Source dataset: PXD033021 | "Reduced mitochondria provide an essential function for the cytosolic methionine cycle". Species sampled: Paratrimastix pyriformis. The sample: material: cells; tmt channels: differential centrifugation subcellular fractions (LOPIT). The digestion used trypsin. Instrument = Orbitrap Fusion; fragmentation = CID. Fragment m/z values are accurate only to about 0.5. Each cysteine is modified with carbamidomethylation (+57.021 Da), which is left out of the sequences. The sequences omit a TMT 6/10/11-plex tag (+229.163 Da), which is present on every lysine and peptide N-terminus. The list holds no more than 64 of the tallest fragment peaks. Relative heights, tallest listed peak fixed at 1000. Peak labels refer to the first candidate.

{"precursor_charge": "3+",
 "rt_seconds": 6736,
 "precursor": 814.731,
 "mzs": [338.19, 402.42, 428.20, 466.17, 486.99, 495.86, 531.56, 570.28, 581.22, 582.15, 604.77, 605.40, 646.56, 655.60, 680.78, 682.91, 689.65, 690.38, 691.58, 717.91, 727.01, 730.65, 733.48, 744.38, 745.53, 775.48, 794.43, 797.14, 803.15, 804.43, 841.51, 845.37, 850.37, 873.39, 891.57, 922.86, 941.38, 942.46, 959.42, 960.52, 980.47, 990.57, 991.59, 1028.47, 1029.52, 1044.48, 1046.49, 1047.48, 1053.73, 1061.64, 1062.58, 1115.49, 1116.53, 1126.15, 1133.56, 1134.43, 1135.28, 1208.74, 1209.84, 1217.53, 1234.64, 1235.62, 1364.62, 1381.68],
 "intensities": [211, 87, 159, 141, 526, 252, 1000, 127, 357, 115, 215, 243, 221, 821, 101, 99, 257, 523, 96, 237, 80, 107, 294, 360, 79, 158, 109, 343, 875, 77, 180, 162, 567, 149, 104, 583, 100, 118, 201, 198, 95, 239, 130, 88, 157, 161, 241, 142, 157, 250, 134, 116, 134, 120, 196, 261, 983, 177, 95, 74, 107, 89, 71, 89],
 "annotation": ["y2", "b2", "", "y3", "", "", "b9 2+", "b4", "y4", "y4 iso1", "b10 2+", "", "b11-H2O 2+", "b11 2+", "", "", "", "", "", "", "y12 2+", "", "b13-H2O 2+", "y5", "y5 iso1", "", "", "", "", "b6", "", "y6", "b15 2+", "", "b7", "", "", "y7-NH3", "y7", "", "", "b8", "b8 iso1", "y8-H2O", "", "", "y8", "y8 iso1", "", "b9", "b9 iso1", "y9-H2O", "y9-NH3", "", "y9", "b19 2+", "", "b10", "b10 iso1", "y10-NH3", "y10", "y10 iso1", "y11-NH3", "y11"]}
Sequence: TAPAFSSVAFTSSNTYDQYR
Confidence: almost certain
Mods: only the fixed ones
Elemental formula: C106[13C]4H161N26[15N]O36
Share of listed intensity explained: 53%
Bonds covered: 16 of 19
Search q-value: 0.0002
Source protein: Outer membrane protein (PAPYR_5865, A0ABQ8UGU1)
Residues: 3359-3378
Organism: Paratrimastix pyriformis
Neutral mass: 2441.171 Da